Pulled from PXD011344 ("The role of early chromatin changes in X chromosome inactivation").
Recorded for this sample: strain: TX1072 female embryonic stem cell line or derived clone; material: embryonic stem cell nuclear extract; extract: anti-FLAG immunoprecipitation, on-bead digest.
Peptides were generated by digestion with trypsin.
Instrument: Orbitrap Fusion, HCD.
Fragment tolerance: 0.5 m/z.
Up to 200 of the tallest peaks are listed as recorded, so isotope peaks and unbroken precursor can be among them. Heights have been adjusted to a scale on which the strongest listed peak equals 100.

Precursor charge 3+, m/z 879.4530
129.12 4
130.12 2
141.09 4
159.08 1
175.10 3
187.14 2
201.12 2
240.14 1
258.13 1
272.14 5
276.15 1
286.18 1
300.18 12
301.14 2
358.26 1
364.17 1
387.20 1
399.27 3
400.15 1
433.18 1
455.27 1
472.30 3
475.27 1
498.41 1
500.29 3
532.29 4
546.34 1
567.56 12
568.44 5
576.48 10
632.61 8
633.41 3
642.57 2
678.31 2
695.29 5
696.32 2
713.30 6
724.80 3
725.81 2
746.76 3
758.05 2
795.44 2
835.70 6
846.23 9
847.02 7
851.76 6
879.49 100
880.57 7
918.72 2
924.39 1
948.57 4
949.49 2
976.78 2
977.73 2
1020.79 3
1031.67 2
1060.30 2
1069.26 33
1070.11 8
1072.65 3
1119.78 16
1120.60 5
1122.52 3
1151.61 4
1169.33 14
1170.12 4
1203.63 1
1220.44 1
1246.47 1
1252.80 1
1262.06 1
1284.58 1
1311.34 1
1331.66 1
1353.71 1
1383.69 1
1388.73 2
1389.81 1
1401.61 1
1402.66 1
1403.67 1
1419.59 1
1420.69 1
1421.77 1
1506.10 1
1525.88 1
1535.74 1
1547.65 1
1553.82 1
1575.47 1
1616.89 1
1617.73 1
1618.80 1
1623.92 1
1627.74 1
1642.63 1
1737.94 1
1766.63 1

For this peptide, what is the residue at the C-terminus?
That is arginine (R).

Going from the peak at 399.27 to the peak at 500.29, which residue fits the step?
The gap is 101.02, which matches threonine (T), residue mass 101.05.

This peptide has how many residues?
The peptide has 25 residues.

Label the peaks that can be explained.
159.08  W immonium
175.10  y1
272.14  a2
300.18  b2
358.26  y3-17
399.27  b3
455.27  y4-17
472.30  y4
500.29  b4
695.29  y14^2+
713.30  y21^3+
746.76  y22^3+
1020.79  y20^2+
1069.26  y21^2+
1072.65  y10
1119.78  y22^2+
1122.52  b22-18^2+
1169.33  y23^2+
1262.06  y24^2+
1331.66  y13
1388.73  y14
1389.81  y14 M+1
1525.88  y15

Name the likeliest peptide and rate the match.
* LWVTPSSENPHGATSTVSQGKPSLR: near certain